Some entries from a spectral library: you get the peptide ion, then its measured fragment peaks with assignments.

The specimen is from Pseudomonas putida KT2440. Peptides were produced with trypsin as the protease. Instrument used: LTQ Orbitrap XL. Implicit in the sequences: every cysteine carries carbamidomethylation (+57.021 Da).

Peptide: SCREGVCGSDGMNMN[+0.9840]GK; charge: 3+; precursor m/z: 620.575
689.302 | 1.000 [b6]; 331.159 | 0.747; 129.102 | 0.636 [y1-18]; 520.807 | 0.589;
319.161 | 0.510 [y3]; 514.268 | 0.464; 175.120 | 0.373; 661.317 | 0.360;
752.319 | 0.287; 133.043 | 0.280 [immonium C(cam)]; 590.235 | 0.277 [b5]; 147.113 | 0.259 [y1];
610.820 | 0.247; 602.292 | 0.244; 690.314 | 0.240; 1011.396 | 0.237 [y10];
564.247 | 0.235 [y5]; 204.134 | 0.164 [y2]; 547.612 | 0.072; 727.263 | 0.070;
450.203 | 0.069 [y4]
Estimated probability: 0.98